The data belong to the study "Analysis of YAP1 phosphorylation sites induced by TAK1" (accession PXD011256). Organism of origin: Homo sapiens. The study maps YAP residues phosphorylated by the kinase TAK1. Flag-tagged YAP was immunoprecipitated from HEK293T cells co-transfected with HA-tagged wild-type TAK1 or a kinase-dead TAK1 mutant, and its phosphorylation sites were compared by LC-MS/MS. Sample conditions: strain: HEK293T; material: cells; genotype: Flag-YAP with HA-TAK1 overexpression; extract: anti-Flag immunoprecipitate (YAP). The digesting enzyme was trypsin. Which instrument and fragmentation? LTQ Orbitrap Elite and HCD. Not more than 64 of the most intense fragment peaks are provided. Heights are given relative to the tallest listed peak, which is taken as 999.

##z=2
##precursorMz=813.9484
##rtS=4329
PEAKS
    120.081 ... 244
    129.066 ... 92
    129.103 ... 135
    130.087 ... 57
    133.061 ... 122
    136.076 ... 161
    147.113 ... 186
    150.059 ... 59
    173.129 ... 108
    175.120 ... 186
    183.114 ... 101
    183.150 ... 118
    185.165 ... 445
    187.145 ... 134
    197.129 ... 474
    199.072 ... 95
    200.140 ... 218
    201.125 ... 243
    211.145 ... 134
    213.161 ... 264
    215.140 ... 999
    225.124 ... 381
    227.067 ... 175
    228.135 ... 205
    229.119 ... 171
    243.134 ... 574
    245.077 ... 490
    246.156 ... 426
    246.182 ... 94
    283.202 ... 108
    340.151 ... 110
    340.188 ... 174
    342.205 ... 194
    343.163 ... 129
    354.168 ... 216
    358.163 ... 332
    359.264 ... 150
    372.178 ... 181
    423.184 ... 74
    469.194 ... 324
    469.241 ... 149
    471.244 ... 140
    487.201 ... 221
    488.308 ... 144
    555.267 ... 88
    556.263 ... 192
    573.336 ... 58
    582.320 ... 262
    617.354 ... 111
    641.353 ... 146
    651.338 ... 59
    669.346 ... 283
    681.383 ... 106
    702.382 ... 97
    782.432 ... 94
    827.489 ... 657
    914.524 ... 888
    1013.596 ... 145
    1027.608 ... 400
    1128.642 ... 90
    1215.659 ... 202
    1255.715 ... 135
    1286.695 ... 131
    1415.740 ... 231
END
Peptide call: ELEDLLSPLEELVK [0.99]
Modifications: none
Calculated mass: 1625.8764 Da
Precursor error: +3.6 ppm
Intensity explained: 65%
Bonds covered: 11 of 13
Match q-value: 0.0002
Protein match: Nuclear pore glycoprotein p62 (NUP62, P37198)
Protein's organism: Homo sapiens
Precursor neutral mass: 1625.882 Da
Ions assigned: 215.14 a2 | 914.52 y8 | 827.49 y7 | 243.13 b2 | 245.08 int. ED | 185.17 int. LV-CO | 1027.61 y9 | 225.12 b2-H2O | 358.16 int. LED | 469.19 b4-H2O | 213.16 int. LV | 201.13 int. LS | 487.20 b4 | 354.17 b3-H2O | 342.21 int. DLL | 147.11 y1 | 372.18 b3 | 227.07 int. ED-H2O | 340.19 int. PLE | 229.12 int. DL | 359.26 y3 | 488.31 y4 | 471.24 int. LEDL | 129.10 y1-H2O | 1255.72 y11 | 211.15 int. PL | 183.15 int. PL-CO | 617.35 y5 | 340.15 int. LED-H2O | 173.13 int. LS-CO | 681.38 int. PLEELV | 183.11 int. LS-H2O | 246.18 y2 | 130.09 y1-NH3